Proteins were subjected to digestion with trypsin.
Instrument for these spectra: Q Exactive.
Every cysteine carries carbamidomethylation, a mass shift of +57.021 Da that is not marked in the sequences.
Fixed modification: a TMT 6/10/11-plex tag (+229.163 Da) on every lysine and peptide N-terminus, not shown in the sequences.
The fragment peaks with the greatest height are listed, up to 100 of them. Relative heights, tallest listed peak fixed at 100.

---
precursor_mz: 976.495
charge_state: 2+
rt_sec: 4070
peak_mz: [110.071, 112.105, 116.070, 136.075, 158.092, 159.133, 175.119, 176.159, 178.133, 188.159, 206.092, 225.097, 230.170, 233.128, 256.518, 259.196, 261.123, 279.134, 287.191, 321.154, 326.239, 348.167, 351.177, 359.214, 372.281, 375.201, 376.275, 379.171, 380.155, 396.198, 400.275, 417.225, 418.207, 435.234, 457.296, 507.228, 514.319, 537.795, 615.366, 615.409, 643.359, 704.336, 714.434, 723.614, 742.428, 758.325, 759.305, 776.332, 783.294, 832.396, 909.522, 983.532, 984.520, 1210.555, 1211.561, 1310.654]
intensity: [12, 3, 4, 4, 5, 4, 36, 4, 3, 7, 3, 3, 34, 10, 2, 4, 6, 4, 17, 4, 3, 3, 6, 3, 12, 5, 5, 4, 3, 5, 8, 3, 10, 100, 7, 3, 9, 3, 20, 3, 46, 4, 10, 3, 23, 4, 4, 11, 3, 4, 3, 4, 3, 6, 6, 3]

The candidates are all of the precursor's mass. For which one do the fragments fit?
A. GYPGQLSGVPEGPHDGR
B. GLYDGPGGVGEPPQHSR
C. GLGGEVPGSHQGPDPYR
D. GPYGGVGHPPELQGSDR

Selected: C, GLGGEVPGSHQGPDPYR. Matched b and y ions: 2 for A, 3 for B, 12 for C and 2 for D.

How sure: 99%
Fragment matches: 175.12 is y1, 435.23 is y3, 704.34 is y6, 832.40 is y7, 1210.56 is y11, 287.19 is b1, 400.28 is b2, 457.30 is b3, 514.32 is b4, 643.36 is b5, 742.43 is b6, 983.53 is b9, 158.09 is y1-NH3, 321.15 is y2-NH3, 417.23 is y3-H2O, 418.21 is y3-NH3, 259.20 is a1, 372.28 is a2, 615.37 is a5, 714.43 is a6, 225.10 is int(SH), 233.13 is int(PY-CO), 261.12 is int(PY), 379.17 is int(PGSH), 507.23 is int(PGSHQ), 110.07 is H immonium, 136.08 is Y immonium, 230.17 is intact tag, 1211.56 is y11 iso1